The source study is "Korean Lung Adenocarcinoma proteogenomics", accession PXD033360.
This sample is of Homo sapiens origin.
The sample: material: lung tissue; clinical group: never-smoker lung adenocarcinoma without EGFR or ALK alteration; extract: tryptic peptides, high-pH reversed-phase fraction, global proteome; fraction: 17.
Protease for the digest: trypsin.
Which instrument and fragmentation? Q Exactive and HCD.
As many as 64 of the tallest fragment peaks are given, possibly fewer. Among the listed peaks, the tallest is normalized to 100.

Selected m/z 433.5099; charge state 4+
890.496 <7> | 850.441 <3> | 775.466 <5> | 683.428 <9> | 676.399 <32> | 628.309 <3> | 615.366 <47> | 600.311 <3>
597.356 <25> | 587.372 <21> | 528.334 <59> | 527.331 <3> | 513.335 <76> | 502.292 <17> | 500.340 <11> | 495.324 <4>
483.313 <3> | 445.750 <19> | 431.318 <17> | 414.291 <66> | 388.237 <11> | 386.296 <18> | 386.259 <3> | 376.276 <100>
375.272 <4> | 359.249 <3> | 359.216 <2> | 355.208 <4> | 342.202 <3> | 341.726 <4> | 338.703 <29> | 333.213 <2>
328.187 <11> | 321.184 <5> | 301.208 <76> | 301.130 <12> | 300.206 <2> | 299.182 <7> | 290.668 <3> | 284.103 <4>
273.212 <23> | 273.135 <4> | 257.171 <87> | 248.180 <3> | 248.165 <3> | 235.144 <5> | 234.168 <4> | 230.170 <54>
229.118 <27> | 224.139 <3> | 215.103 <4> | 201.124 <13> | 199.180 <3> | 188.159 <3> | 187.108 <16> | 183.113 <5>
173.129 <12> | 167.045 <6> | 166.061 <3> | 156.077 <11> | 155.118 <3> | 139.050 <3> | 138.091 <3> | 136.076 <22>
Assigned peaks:
- imm. Y, 136.076
- int(SI-CO), 173.129
- int(SI-H2O), 183.113
- int(DV-CO), 187.108
- int(SI), 201.124
- int(DV), 215.103
- int(ID), 229.118
- whole tag, 230.170
- y2^2+, 257.171
- int(YH-CO), 273.135
- a1, 273.212
- int(YH), 301.130
- b1, 301.208
- int(IDV), 328.187
- y3^2+, 338.703
- int(IID), 342.202
- y1-NH3, 359.249
- y1, 376.276
- a2, 386.296
- y4^2+, 388.237
- b2, 414.291
- y5^2+, 445.750
- y2-H2O, 495.324
- a3, 500.340
- y6^2+, 502.292
- y2, 513.335
- b3, 528.334
- a4, 587.372
- b4-H2O, 597.356
- b4, 615.366
- y3, 676.399
- y4, 775.466
- y5, 890.496
Proposed sequence: (tmt)-ALNSIIDVYHK(tmt)
Assignment confidence: very high
Modified residues: a TMT 6/10/11-plex tag on the N-terminus and a TMT 6/10/11-plex tag on K11
Chemical formula: C74[13C]8H133N17[15N]2O21
Monoisotopic mass: 1730.0133 Da
Precursor error: -1.6 ppm
Intensity explained: 87%
Bonds covered: 10 of 10
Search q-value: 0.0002
Organism: Homo sapiens